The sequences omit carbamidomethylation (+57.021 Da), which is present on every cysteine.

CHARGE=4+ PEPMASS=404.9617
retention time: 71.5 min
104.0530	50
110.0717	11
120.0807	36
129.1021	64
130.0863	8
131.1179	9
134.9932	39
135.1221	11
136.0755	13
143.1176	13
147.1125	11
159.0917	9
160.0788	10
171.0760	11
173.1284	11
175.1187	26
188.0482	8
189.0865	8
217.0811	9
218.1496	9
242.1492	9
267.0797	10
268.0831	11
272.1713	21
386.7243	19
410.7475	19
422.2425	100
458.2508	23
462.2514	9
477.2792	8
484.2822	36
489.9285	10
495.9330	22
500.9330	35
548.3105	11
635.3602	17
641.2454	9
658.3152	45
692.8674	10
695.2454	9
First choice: MTDFDRFKVMKAK (99%)
Elemental formula: C72H117N19O19S2
Monoisotopic mass: 1615.8215 Da
Precursor error: -2.3 ppm
Share of listed intensity explained: 31%
Species: Homo sapiens
Assignments:
y1 147.1125
y2 218.1496
y4 477.2792
y10^2 635.3602
y11^2 692.8674
y11^3 462.2514
y12^3 495.9330
y1-H2O 129.1021
y1-NH3 130.0863
imm. M 104.0530
imm. F 120.0807

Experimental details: The sample derives from Homo sapiens. Protein cleavage by trypsin. Fragmentation = HCD.